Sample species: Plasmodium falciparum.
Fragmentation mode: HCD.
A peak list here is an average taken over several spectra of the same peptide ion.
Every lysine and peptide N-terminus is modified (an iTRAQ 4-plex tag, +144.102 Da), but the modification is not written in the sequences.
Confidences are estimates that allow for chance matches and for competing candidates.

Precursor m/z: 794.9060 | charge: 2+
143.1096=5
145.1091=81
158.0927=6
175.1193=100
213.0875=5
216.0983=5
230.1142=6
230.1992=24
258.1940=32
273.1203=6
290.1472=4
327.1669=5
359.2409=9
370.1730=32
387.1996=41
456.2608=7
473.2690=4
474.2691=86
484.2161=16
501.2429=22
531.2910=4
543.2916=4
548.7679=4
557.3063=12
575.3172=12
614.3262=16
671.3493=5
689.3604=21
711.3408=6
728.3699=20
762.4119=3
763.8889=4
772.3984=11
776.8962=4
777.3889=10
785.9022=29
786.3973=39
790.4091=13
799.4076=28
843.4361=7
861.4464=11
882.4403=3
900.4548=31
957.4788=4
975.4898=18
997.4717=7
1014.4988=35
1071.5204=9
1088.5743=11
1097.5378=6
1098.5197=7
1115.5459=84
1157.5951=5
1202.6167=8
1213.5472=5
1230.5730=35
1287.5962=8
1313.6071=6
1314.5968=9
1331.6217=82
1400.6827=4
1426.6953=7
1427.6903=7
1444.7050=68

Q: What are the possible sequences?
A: LTDTNTANLNPDR
Chance of being right: 99%
Runners-up: none found

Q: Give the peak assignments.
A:
175.1193	y1
290.1472	y2
387.1996	y3
501.2429	y4
614.3262	y5
728.3699	y6
799.4076	y7
900.4548	y8
1014.4988	y9
1115.5459	y10
1230.5730	y11
1331.6217	y12
258.1940	b1
359.2409	b2
474.2691	b3
575.3172	b4
689.3604	b5
790.4091	b6
861.4464	b7
975.4898	b8
1088.5743	b9
1202.6167	b10
158.0927	y1-NH3
273.1203	y2-NH3
370.1730	y3-NH3
484.2161	y4-NH3
711.3408	y6-NH3
882.4403	y8-H2O
997.4717	y9-NH3
1097.5378	y10-H2O
1098.5197	y10-NH3
1213.5472	y11-NH3
1313.6071	y12-H2O
1314.5968	y12-NH3
456.2608	b3-H2O
557.3063	b4-H2O
671.3493	b5-H2O
772.3984	b6-H2O
843.4361	b7-H2O
957.4788	b8-H2O
230.1992	a1
762.4119	a6
785.9022	precursor-H2O^2
786.3973	precursor-NH3^2
213.0875	int. PD
216.0983	int. TN
145.1091	intact tag

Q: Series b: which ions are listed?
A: b1, b2, b3, b4, b5, b6, b7, b8, b9 and b10.

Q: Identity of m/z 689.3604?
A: You are looking at b5 at m/z 689.3604, which corresponds to the first 5 residues (LTDTN), charge 1+.

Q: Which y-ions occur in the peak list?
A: y1, y2, y3, y4, y5, y6, y7, y8, y9, y10, y11 and y12.